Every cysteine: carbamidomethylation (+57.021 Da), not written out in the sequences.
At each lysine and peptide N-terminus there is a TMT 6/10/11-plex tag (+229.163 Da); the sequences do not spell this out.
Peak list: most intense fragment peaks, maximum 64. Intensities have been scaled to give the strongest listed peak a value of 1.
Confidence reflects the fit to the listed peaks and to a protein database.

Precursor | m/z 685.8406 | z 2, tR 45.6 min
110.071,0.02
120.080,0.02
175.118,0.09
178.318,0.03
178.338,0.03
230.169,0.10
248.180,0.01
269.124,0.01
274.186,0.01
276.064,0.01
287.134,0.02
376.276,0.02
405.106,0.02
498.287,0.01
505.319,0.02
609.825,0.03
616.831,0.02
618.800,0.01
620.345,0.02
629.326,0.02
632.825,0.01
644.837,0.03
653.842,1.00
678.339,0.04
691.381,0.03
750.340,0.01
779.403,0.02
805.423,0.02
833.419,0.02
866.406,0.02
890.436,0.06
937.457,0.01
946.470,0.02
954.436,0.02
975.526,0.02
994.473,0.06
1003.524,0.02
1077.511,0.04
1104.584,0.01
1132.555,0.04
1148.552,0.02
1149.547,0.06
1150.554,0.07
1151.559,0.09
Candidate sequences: {"M[Oxidation]GAGMGFGLER": "90%"}
Modifications: oxidation on M1; Theoretical neutral mass: 1369.6685 Da; Mass error: -1.4 ppm; Matched intensity: 68%; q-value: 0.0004; Species: Homo sapiens
What each peak is: 120.08 (F immonium), 175.12 (y1+), 230.17 (tag ion), 287.13 (y2-NH3+), 498.29 (b4-CH4SO+), 629.33 (b5-CH4SO+), 653.84 (precursor-CH4SO++), 750.34 (b6+), 833.42 (b7-CH4SO+), 866.41 (y8+), 890.44 (b8-CH4SO+), 937.46 (y9+), 954.44 (b8+), 994.47 (y10+), 1003.52 (b9-CH4SO+), 1132.56 (b10-CH4SO+)

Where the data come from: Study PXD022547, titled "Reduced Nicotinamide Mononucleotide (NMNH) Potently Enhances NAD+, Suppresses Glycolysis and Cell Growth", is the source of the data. In terms of species, the sample is from Homo sapiens. Recorded for this sample: material: cultured cells. Protein digestion was performed with trypsin. The mass spectrometer used was Orbitrap Fusion Lumos, with HCD as the fragmentation method.